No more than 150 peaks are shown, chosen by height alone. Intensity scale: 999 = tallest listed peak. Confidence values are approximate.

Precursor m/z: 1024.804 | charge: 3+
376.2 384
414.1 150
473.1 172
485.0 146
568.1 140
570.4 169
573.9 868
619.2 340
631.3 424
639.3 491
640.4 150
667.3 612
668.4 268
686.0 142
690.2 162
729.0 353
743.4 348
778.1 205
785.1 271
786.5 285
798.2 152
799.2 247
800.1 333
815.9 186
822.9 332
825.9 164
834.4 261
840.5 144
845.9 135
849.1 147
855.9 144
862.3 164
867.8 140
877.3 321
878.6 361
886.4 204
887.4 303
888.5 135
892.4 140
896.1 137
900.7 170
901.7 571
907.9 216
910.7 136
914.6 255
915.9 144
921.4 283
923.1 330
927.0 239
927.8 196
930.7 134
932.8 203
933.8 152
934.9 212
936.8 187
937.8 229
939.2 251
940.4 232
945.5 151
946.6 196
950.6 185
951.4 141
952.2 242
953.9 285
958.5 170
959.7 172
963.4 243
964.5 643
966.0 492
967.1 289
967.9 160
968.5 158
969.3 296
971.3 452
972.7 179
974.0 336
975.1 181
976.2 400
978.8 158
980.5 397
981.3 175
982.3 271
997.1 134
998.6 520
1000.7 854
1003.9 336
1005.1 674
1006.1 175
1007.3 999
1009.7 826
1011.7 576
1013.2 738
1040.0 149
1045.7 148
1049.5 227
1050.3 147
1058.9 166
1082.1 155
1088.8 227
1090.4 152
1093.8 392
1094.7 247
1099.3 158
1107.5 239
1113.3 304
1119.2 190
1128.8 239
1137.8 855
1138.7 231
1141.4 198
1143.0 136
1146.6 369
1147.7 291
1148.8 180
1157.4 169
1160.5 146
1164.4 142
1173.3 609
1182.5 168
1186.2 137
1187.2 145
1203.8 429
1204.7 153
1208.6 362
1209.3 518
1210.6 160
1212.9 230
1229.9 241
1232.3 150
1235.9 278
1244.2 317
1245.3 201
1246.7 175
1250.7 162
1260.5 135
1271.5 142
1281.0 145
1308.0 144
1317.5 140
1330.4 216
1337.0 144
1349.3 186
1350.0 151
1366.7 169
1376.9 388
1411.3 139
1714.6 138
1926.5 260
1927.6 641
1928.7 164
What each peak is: 376.2: y1 +K(+229.16), 619.2: y4 +GGE, 690.2: y5 +A, 834.4: y7 +GS, 963.4: y8 +E, 1107.5: y10 +SG, 631.3: y12²⁺ +PG, 743.4: y14²⁺ +GS(+79.97), 1714.6: y17 +AAS, 901.7: y18²⁺ +S, 972.7: y20²⁺ +AA, 1093.8: y23²⁺ +AAT, 1137.8: y24²⁺ +S, 1173.3: y25²⁺ +A, 1208.6: y26²⁺ +A, 1244.2: y27²⁺ +A, 1330.4: y29²⁺ +AT, 414.1: b5, 886.4: b11, 1271.5: b16, 822.9: b21²⁺, 1349.3: b33²⁺, 945.5: y8-H2O, 1009.7: y22-H3PO4²⁺, 639.3: b8-H2O, 1182.5: b15-H2O, 1143.0: b29-H3PO4²⁺, 640.4: b8-H2O 13C
Ranking:
1) (+42.01)-AASAAATAAASAATAASAASGS(+79.97)PGSGEGSAGGEK(+229.16) - 90%
2) (+42.01)-AASAAATAAASAATAASAAS(+79.97)GSPGSGEGSAGGEK(+229.16) - 5%
Monoisotopic mass: 3071.3884 Da | Share of listed intensity explained: 22% | Cleavages seen: 18 of 33 | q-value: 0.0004 | Protein: Transcription intermediary factor 1-beta (Trim28, Q62318) | Residues: 2-35 | Neutral mass: 3071.390 Da | Order not shown by the fragments: A1-A5, A6-T7, A12-T14, A18-S20, P23-G24, S25-G26, G28-S29, G31-E33

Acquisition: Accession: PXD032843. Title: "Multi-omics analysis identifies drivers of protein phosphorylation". Material from Mus musculus was analysed. The study asks which genetic factors drive protein phosphorylation across genetically diverse mice. Heart, kidney and liver from one male and one female mouse of each of 58 Collaborative Cross strains were profiled for proteins, phosphopeptides and transcripts. Phosphorylation QTL were mapped and mediation analysis identified kinases and other regulators. Each run is a TMT multiplex of many mice. Experimental condition: strain: Collaborative Cross strains (mixed in multiplex); material: liver; treatment: fasted 6 hours; extract: Fe-NTA phosphopeptide enrichment; multiplexed samples: male and female mice of 58 Collaborative Cross strains plus pooled reference. Proteins were proteolysed with trypsin. Frag. method: CID. Low-resolution MS/MS; allow 0.5 m/z on fragment masses.